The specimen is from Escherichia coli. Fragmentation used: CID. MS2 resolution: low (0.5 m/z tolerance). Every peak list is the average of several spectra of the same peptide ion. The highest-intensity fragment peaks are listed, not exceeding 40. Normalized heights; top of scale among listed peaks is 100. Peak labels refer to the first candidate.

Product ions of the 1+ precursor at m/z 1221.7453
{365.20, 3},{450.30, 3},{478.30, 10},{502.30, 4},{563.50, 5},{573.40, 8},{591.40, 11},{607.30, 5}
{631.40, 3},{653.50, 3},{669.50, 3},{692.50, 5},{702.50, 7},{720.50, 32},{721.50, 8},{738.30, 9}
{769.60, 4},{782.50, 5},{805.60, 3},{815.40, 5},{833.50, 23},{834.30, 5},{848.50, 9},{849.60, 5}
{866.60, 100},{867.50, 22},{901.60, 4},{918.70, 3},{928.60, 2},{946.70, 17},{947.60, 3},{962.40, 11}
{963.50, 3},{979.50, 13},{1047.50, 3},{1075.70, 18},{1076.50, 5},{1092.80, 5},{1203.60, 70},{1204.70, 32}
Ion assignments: 573.40 y5, 631.40 b6-H2O, 702.50 b7-H2O, 720.50 b7, 721.50 b7 M+1, 833.50 b8, 848.50 y8-H2O, 849.60 y8-H2O M+1, 866.60 y8, 867.50 y8 M+1, 928.60 b9-H2O, 946.70 b9, 947.60 b9 M+1, 1075.70 b10, 1076.50 b10 M+1, 1092.80 y10
ID: ELLPPVALLEK (0.99)
Mods: none
Matched intensity: 55%
Taxon: Escherichia coli